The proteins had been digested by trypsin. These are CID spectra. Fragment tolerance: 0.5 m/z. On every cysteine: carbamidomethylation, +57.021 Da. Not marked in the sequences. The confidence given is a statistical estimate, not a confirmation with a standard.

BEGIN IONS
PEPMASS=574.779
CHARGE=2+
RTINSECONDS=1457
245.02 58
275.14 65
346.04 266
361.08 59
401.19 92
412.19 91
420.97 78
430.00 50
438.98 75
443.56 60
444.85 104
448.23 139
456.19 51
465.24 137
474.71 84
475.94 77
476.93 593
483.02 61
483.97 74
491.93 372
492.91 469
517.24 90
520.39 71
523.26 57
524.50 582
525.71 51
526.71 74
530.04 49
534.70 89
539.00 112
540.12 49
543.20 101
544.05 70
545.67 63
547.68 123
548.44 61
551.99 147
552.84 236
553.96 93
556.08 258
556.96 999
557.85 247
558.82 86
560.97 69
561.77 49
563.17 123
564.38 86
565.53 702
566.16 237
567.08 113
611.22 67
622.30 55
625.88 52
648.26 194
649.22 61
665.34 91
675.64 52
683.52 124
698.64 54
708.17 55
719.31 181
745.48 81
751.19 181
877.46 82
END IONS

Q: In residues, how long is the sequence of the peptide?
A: Number of residues: 12.

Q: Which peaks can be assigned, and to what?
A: y3 +DAR = 361.08; y4 +S = 448.23; y6 +SL = 648.26; y7 +A = 719.31; y9 +GT = 877.46; y10(2+) +A = 474.71; y5-H2O = 543.20; b5-H2O = 412.19; precursor-H2O(2+) = 565.53; y6 isotope = 649.22

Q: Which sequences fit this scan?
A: EAAGTASLSDAR
Estimated confidence: 99%

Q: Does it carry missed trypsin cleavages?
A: The peptide contains none.

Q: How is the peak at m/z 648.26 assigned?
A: Peak at m/z 648.26, assigned y6: the last 6 residues (SLSDAR), charge 1+.

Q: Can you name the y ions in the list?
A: y3, y4, y6, y7, y9 and y10.